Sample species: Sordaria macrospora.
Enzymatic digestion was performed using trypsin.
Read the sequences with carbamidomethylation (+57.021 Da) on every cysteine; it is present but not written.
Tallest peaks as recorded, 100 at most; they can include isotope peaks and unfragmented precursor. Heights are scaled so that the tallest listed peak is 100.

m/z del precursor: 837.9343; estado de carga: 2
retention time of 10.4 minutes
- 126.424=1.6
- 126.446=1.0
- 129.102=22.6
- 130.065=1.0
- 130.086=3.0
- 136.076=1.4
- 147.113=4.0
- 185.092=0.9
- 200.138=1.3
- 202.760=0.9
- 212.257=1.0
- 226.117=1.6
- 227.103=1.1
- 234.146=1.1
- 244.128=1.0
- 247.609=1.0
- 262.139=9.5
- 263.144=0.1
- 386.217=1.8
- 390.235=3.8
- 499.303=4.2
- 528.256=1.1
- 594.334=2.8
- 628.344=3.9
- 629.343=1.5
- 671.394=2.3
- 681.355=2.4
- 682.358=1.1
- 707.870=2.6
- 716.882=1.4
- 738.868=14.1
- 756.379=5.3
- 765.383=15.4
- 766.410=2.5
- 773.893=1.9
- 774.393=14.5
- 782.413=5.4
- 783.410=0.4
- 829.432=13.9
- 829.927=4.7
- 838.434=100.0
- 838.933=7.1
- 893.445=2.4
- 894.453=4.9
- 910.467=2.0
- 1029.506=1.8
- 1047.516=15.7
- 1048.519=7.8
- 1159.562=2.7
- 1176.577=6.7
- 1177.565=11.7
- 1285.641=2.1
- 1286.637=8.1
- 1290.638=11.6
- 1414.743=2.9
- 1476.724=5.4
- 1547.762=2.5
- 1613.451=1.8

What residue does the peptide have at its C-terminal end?
K, that is, lysine.

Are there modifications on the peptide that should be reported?
Nope.

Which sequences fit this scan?
KAWLEHQTSGFKDK (very strong)

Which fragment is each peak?
- 129.10: y1-H2O
- 1047.52: y9
- 765.38: y7-NH3
- 829.43: precursor-NH3^2
- 262.14: y2
- 1048.52: y9 13C
- 1176.58: y10
- 782.41: y7
- 756.38: b13-NH3^2
- 829.93: precursor-NH3^2 13C
- 499.30: b4
- 147.11: y1
- 628.34: b5
- 390.24: y3
- 130.09: y1-NH3
- 594.33: y5
- 1159.56: y10-NH3
- 893.45: b7
- 681.36: y6
- 1285.64: b11
- 910.47: y8
- 773.89: y13^2
- 1029.51: y9-H2O
- 386.22: b3
- 629.34: b5 13C
- 200.14: b2
- 682.36: y6 13C
- 244.13: y2-H2O
- 783.41: y7 13C
- 263.14: y2 13C

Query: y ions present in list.
y1, y2, y3, y5, y6, y7, y8, y9, y10 and y13.

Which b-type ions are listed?
b2, b3, b4, b5, b7 and b11.

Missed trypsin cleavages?
Cleavage did not occur after K1 and K12; the total is 2.